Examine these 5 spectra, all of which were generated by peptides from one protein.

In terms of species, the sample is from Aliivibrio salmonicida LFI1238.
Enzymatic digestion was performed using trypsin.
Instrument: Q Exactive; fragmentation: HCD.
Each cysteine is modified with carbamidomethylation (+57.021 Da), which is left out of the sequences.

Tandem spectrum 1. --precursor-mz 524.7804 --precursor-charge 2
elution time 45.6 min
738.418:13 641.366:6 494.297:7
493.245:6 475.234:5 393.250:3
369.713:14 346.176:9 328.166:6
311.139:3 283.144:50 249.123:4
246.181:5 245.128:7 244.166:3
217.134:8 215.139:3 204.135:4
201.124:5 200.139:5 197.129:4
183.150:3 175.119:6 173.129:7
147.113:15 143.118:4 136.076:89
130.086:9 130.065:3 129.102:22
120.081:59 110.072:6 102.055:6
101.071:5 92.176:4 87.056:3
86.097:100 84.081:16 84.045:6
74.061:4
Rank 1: YFPFTFVK
Est. probability: 0.99
Other candidates: none close
Peak annotations: 74.061 imm(T); 84.081 imm(K-NH3); 120.081 imm(F); 129.102 y1-H2O; 130.086 y1-NH3; 136.076 imm(Y); 147.113 y1; 217.134 int FP-CO; 245.128 int FP; 246.181 y2; 249.123 int FT; 283.144 a2; 311.139 b2; 328.166 int PFT-H2O; 346.176 int PFT; 369.713 y6++; 393.250 y3; 493.245 int FPFT; 494.297 y4; 641.366 y5; 738.418 y6

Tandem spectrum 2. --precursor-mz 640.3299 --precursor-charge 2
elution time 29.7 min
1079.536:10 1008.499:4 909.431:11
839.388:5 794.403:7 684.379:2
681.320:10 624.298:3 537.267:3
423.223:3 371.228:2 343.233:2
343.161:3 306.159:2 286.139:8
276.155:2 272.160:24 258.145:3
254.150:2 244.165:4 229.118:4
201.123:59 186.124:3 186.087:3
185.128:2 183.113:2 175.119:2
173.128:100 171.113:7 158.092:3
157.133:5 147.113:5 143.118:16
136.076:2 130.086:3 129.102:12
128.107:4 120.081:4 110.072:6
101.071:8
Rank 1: TVAVDLGSNFEK
Est. probability: 0.99
Other candidates: none close
Peak annotations: 120.081 imm(F); 129.102 y1-H2O; 130.086 y1-NH3; 143.118 int VA-CO; 147.113 y1; 171.113 int VA; 173.128 a2; 183.113 b2-H2O; 201.123 b2; 229.118 int DL; 244.165 a3; 254.150 b3-H2O; 258.145 y2-H2O; 272.160 b3; 276.155 y2; 286.139 int AVD; 343.233 a4; 371.228 b4; 423.223 y3; 537.267 y4; 624.298 y5; 681.320 y6; 794.403 y7; 909.431 y8; 1008.499 y9; 1079.536 y10

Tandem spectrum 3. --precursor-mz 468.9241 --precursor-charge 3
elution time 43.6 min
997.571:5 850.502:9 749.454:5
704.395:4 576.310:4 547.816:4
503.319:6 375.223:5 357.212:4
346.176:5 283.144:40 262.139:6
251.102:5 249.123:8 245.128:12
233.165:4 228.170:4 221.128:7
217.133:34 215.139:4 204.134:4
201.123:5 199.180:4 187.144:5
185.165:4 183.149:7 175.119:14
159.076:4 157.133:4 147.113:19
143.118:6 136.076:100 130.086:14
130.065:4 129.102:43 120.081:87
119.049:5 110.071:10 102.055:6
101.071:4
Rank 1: YFPFTFVKLDK
Est. probability: 0.99
Other candidates: none close
Peak annotations: 120.081 imm(F); 129.102 y1-H2O; 130.086 y1-NH3; 136.076 imm(Y); 147.113 y1; 217.133 int FP-CO; 221.128 int FT-CO; 228.170 int VK; 245.128 int FP; 249.123 int FT; 262.139 y2; 283.144 a2; 346.176 int PFT; 357.212 y3-H2O; 375.223 y3; 503.319 y4; 547.816 y9++; 749.454 y6; 850.502 y7; 997.571 y8

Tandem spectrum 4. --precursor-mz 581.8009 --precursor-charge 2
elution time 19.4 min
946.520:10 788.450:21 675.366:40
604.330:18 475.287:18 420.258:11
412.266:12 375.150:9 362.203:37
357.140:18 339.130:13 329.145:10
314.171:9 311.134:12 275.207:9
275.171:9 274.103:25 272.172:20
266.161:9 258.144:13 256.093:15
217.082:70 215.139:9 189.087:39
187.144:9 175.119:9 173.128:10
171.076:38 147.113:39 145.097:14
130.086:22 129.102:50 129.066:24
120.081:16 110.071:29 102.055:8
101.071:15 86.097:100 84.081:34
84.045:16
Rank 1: TDGTLAEISQK
Est. probability: 0.99
Other candidates: none close
Peak annotations: 84.045 imm(E-H2O); 84.081 imm(K-NH3); 86.097 imm(L/I); 101.071 imm(Q); 102.055 imm(E); 129.102 y1-H2O; 130.086 y1-NH3; 147.113 y1; 187.144 int TL-CO; 189.087 a2; 215.139 int TL; 217.082 b2; 256.093 b3-H2O; 258.144 y2-NH3; 274.103 b3; 275.171 y2; 314.171 int LAE; 357.140 b4-H2O; 362.203 y3; 375.150 b4; 475.287 y4; 604.330 y5; 675.366 y6; 788.450 y7; 946.520 y9

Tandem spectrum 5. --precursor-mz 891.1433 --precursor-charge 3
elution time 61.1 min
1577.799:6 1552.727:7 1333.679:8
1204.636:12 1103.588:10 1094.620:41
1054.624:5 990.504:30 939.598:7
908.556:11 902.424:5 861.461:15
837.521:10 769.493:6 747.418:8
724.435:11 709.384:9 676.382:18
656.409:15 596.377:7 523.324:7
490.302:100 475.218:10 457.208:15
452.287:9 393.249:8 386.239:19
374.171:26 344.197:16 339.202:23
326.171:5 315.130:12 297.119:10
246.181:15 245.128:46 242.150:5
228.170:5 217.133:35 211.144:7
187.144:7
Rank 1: KSGLPLQLAGEPFETIENAWPFVK
Est. probability: 0.99
Other candidates: none close
Peak annotations: 211.144 int LP; 217.133 int PF-CO; 228.170 y2-H2O; 242.150 b5++; 245.128 int PF; 246.181 y2; 297.119 int ENA-H2O; 315.130 int ENA; 339.202 int PLQ; 344.197 int PFV; 374.171 int EPF; 386.239 b4; 393.249 y3; 452.287 int LPLQ; 475.218 int PFET; 490.302 y4; 523.324 int PLQLA; 596.377 b6; 676.382 y5; 724.435 b7; 747.418 y6; 837.521 b8; 861.461 y7; 908.556 b9; 990.504 y8; 1094.620 b11; 1103.588 y9; 1204.636 y10; 1333.679 y11; 1577.799 y13

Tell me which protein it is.
Amino acid ABC transporter,substrate-binding protein (VSAL_I0008, B6EP45).

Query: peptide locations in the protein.
YFPFTFVK (35-42), YFPFTFVKLDK (35-45), TVAVDLGSNFEK (133-144), KSGLPLQLAGEPFETIENAWPFVK (189-212), TDGTLAEISQK (232-242).

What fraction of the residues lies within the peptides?
23% (58 of 250 residues).